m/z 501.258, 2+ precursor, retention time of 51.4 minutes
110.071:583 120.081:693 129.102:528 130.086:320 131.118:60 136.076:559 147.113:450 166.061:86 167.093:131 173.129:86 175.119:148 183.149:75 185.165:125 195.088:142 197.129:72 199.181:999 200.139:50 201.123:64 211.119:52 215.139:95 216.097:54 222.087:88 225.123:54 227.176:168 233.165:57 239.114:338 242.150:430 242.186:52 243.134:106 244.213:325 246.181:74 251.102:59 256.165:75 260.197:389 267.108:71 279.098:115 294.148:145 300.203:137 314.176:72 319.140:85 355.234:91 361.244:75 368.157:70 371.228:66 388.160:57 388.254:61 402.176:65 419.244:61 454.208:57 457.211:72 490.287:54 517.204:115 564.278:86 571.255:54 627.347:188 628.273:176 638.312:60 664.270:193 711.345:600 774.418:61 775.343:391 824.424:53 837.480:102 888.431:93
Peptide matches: {"IIFGNYM[Oxidation]K": "near certain"}
Elemental formula: C47H72N10O12S
Theoretical neutral mass: 1000.5052 Da
Cleavages seen: 7 of 7
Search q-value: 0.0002
Source protein: Nucleolar complex protein 2 homolog, putative (EHI_105790, C4M9H6)
Location: 229-236
Protein's organism: Entamoeba histolytica
Observed mass: 1000.501 Da
Residues the ladder does not order: none
Matched peaks: 147.113 is y1 +K | 294.148 is y2 +M[Oxidation] | 457.211 is y3 +Y | 571.255 is y4 +N | 628.273 is y5 +G | 775.343 is y6 +F | 888.431 is y7 +I | 227.176 is b2 +II | 129.102 is y1-H2O | 130.086 is y1-NH3 | 564.278 is y5-CH4SO | 711.345 is y6-CH4SO | 824.424 is y7-CH4SO | 199.181 is a2 | 319.140 is internal-FGN | 120.081 is F immonium | 136.076 is Y immonium

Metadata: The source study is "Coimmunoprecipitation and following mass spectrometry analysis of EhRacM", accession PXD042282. The sample originates from Entamoeba histolytica HM-1:IMSS. Protein cleavage by trypsin. The spectra were recorded on Orbitrap Fusion Lumos.